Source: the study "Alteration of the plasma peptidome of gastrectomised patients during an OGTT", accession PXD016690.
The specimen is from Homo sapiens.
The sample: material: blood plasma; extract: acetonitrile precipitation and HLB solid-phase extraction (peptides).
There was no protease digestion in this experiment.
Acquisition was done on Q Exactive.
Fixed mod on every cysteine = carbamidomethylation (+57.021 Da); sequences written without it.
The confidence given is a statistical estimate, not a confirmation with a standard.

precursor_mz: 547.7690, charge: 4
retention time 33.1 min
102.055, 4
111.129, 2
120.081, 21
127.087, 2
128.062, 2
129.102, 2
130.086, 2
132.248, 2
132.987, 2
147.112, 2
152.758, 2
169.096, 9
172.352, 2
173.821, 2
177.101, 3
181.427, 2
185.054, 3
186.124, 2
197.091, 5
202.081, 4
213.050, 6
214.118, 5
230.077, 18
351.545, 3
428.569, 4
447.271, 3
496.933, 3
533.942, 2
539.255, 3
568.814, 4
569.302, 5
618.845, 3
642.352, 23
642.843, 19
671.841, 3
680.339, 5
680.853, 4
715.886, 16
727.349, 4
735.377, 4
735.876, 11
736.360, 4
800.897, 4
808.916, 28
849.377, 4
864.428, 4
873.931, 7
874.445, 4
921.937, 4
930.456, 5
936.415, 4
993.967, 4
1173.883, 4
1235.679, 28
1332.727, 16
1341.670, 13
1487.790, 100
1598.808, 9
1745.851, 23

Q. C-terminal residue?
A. Lysine, K.

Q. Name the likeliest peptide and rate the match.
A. VNDNEEGFFSARGHRPLDK - very strong, 99%

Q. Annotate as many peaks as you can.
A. 1487.790 = y13; 808.916 = y14²⁺; 642.352 = y11²⁺; 1745.851 = y15; 120.081 = immonium F; 230.077 = internal ND; 715.886 = y12²⁺; 735.876 = y13-NH3²⁺; 1598.808 = y14-H2O; 197.091 = b2-NH3; 214.118 = b2; 930.456 = y16²⁺; 921.937 = y16-NH3²⁺; 102.055 = immonium E; 568.814 = y10²⁺; 202.081 = internal ND-CO; 864.428 = y15-H2O²⁺; 735.377 = y13-H2O²⁺; 428.569 = y11³⁺; 186.124 = a2; 130.086 = y1-NH3; 147.112 = y1; 129.102 = y1-H2O

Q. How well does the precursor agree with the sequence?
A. Calculated m/z 547.7687 implies an error of +0.5 ppm.